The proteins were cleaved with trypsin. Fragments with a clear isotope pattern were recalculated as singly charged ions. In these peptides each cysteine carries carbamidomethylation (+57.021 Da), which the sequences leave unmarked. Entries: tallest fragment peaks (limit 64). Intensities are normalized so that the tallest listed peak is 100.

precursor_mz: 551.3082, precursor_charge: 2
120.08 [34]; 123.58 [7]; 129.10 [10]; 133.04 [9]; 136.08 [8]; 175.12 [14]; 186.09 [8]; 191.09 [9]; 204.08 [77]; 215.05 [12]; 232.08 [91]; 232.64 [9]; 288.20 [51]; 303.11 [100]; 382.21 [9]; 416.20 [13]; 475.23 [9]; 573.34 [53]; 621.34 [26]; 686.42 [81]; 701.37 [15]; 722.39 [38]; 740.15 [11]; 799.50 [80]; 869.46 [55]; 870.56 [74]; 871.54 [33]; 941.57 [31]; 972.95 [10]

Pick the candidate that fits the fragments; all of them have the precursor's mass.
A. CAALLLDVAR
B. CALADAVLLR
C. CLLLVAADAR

Selected: A, CAALLLDVAR. b and y ions matched in the spectrum: 8 for A, 6 for B and 2 for C.

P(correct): 99%
Peak identities: a1 at 133.04 | y1 at 175.12 | a2 at 204.08 | b2 at 232.08 | b3 at 303.11 | b4 at 416.20 | y5 at 573.34 | y6 at 686.42 | y7 at 799.50 | y9 at 941.57